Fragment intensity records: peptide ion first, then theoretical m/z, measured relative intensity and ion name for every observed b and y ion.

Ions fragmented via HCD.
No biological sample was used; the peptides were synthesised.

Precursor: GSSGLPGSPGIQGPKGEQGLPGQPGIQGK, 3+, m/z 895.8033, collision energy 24
145.06 (1.5) [b(2)]; 147.11 (0.1) [y(1)]; 204.13 (1.1) [y(2)]; 232.09 (0.6) [b(3)]; 289.11 (7.0) [b(4)];
332.19 (2.3) [y(3)]; 402.20 (31.9) [b(5)]; 441.25 (4.9) [y(9)++]; 445.28 (0.4) [y(4)]; 497.79 (0.3) [y(10)++];
499.25 (1.9) [b(6)]; 502.30 (0.5) [y(5)]; 556.27 (0.9) [b(7)]; 590.33 (0.2) [y(12)++]; 599.35 (12.6) [y(6)];
643.30 (5.5) [b(8)]; 689.36 (0.2) [b(16)++]; 727.41 (0.3) [y(7)]; 747.41 (0.3) [y(15)++]; 753.88 (0.4) [b(17)++];
784.43 (0.9) [y(8)]; 795.93 (0.9) [y(16)++]; 797.38 (0.3) [b(10)]; 817.91 (0.6) [b(18)++]; 824.44 (3.0) [y(17)++];
846.42 (0.2) [b(19)++]; 881.48 (19.6) [y(9)]; 888.47 (1.7) [y(18)++]; 902.96 (3.1) [b(20)++]; 910.46 (0.5) [b(11)];
945.02 (0.4) [y(19)++]; 973.53 (0.8) [y(20)++]; 994.57 (0.6) [y(10)]; 1022.05 (14.5) [y(21)++]; 1038.52 (0.5) [b(12)];
1044.03 (0.9) [b(23)++]; 1051.59 (1.5) [y(11)]; 1065.57 (2.0) [y(22)++]; 1094.08 (4.1) [y(23)++]; 1142.61 (100.0) [y(24)++];
1177.61 (0.3) [b(26)++]; 1179.65 (0.5) [y(12)]; 1199.15 (1.4) [y(25)++]; 1227.66 (1.0) [y(26)++]; 1271.17 (0.4) [y(27)++];
1365.71 (0.4) [y(14)]

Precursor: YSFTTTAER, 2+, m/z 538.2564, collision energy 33
175.12 (19.9) [y(1)]; 238.63 (0.3) [y(4)++]; 251.10 (28.9) [b(2)]; 289.15 (0.8) [y(5)++]; 304.16 (3.5) [y(2)];
339.67 (0.5) [y(6)++]; 375.20 (12.0) [y(3)]; 398.17 (1.3) [b(3)]; 413.21 (1.4) [y(7)++]; 476.25 (31.3) [y(4)];
499.22 (2.1) [b(4)]; 577.29 (77.7) [y(5)]; 678.34 (100.0) [y(6)]; 825.41 (84.0) [y(7)]; 912.44 (60.5) [y(8)]

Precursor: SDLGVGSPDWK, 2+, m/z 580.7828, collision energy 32
147.11 (5.9) [y(1)]; 203.07 (24.3) [b(2)]; 316.15 (11.2) [b(3)]; 333.19 (44.2) [y(2)]; 373.17 (30.1) [b(4)];
394.70 (1.5) [y(7)++]; 448.22 (3.3) [y(3)]; 472.24 (8.3) [b(5)]; 479.75 (1.9) [y(9)++]; 529.26 (1.1) [b(6)];
545.27 (43.9) [y(4)]; 616.29 (1.0) [b(7)]; 632.30 (14.2) [y(5)]; 689.33 (100.0) [y(6)]; 788.39 (26.7) [y(7)];
845.42 (77.5) [y(8)]; 958.50 (11.0) [y(9)]

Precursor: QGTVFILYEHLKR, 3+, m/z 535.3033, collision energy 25
175.12 (4.3) [y(1)]; 186.09 (2.6) [b(2)]; 277.18 (3.0) [y(4)++]; 287.14 (1.5) [b(3)]; 303.21 (2.2) [y(2)];
341.70 (2.5) [y(5)++]; 386.20 (0.4) [b(4)]; 416.30 (2.5) [y(3)]; 423.24 (14.9) [y(6)++]; 479.78 (41.0) [y(7)++];
533.27 (0.6) [b(5)]; 536.32 (61.6) [y(8)++]; 553.36 (6.4) [y(4)]; 609.85 (100.0) [y(9)++]; 646.36 (0.7) [b(6)];
659.39 (11.3) [y(10)++]; 682.40 (5.7) [y(5)]; 709.91 (10.2) [y(11)++]; 715.40 (0.2) [b(12)++]; 738.42 (10.3) [y(12)++];
759.44 (0.4) [b(7)]; 845.46 (8.5) [y(6)]; 958.55 (5.4) [y(7)]; 1071.63 (0.7) [y(8)]; 1218.70 (0.4) [y(9)]